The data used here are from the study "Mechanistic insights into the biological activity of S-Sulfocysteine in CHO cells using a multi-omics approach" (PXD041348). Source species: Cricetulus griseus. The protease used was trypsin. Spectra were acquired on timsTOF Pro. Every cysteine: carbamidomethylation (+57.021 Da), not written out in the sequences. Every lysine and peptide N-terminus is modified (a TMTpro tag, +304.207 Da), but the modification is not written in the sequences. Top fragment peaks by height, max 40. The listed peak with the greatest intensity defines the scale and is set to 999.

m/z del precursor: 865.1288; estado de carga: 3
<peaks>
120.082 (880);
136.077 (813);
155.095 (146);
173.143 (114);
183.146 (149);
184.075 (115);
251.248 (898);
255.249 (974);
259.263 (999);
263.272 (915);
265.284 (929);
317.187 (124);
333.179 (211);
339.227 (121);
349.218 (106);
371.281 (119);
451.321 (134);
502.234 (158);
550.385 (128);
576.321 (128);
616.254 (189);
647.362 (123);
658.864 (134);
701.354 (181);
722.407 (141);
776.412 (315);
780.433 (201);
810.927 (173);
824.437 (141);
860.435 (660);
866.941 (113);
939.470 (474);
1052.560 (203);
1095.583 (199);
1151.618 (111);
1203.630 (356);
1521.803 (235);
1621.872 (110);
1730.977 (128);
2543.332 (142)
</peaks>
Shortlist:
* DQVEYLVQQNVIPPFCNLL - 0.90
Mods: only the fixed ones | Theoretical neutral mass: 2592.3583 Da | Error: +2.4 ppm | Intensity explained: 33% | Bonds covered: 7 of 18 | Precursor neutral mass: 2592.365 Da | Order not fixed by the main ion series: D1-V3, Q8-N10, V11-I12, P13-L19
Fragment assignments:
860.435  y7
647.362  b3
776.412  b4
939.470  b5
1052.560  b6
1151.618  b7
1521.803  b10
502.234  y4-NH3
616.254  internal-PPFCN
120.082  immonium F
136.077  immonium Y